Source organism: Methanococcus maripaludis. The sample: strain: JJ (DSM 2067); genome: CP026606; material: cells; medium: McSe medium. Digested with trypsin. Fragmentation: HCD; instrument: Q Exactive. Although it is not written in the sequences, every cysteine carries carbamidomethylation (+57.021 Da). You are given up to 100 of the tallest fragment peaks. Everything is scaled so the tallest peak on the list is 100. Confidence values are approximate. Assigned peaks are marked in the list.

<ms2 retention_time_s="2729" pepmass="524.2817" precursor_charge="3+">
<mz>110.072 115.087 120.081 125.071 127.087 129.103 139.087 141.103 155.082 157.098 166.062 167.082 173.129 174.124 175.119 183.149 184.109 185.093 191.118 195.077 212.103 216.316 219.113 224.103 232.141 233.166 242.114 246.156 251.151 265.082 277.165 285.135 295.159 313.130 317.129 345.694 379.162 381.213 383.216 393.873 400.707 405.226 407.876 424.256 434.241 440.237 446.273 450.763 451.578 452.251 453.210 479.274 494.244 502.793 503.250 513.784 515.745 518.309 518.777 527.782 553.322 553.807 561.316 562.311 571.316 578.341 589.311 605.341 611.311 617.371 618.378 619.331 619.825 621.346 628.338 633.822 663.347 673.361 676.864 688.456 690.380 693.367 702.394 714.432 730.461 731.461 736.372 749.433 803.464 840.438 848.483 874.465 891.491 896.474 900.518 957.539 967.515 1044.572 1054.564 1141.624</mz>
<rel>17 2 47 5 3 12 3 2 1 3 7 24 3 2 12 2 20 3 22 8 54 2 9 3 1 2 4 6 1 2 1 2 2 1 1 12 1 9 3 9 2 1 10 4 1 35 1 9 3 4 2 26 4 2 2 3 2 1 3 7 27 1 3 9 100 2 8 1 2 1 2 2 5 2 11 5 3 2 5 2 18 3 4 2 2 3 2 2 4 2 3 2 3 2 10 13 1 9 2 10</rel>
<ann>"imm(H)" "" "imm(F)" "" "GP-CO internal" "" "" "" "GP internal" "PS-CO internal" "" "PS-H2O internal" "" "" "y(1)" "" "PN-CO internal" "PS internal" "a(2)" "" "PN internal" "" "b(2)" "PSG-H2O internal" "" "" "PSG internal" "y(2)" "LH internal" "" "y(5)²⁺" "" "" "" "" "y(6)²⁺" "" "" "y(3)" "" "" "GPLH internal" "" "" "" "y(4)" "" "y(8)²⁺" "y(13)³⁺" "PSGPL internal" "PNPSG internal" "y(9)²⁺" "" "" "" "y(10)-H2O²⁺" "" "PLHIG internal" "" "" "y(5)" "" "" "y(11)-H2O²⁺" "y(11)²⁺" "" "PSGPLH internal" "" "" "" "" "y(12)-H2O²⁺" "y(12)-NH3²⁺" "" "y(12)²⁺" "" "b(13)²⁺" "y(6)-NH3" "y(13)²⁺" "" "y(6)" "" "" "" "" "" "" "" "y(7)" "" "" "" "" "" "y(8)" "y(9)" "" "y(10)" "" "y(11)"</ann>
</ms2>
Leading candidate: FAPNPSGPLHIGHAR
Probability: 0.99
Lower-ranked matches: -
Modified residues: none
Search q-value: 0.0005
Protein match: Glutamate--tRNA ligase (gltX, Q6LYI0)
Organism: Methanococcus maripaludis